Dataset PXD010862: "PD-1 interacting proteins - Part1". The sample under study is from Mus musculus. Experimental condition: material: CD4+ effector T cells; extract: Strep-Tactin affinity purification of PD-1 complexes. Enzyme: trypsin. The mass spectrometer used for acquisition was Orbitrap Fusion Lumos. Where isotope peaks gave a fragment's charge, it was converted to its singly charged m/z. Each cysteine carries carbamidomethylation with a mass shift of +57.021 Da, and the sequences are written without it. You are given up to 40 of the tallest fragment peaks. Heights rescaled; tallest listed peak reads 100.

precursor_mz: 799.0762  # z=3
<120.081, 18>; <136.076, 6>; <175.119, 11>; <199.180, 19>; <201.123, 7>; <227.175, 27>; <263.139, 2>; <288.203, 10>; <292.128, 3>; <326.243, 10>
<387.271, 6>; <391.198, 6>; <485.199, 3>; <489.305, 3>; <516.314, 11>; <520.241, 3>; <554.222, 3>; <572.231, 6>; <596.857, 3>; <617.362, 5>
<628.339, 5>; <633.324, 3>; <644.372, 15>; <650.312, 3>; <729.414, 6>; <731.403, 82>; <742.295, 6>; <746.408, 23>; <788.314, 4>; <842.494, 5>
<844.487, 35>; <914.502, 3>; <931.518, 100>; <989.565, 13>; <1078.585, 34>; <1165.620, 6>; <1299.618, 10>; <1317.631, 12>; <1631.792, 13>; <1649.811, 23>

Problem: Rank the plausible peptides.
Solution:
#1 LIVYQEPTDGNSFSLSQEVLR, probability 99%

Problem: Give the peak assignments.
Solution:
- 120.081: immonium F
- 136.076: immonium Y
- 175.119: y1
- 199.180: a2
- 201.123: int SL
- 227.175: b2
- 263.139: int VY
- 288.203: y2
- 292.128: int YQ
- 326.243: b3
- 387.271: y3
- 391.198: int VYQ
- 485.199: int PTDGN
- 489.305: b4
- 516.314: y4
- 520.241: int VYQE
- 572.231: int PTDGNS
- 617.362: b5
- 644.372: y5
- 731.403: y6
- 746.408: b6
- 844.487: y7
- 931.518: y8
- 1078.585: y9
- 1165.620: y10
- 1299.618: b12-H2O
- 1317.631: b12
- 1631.792: y15-H2O
- 1649.811: y15

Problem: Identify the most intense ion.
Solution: The peak at m/z 931.518 is the ion y8, which here means the last 8 residues (SLSQEVLR), charge 1+.

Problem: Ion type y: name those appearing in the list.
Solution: y1, y2, y3, y4, y5, y6, y7, y8, y9, y10 and y15.

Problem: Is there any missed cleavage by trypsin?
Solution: No missed cleavages.

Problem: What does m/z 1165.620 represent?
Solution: The peak at m/z 1165.620 comes from y10, that is, the last 10 residues (SFSLSQEVLR), charge 1+.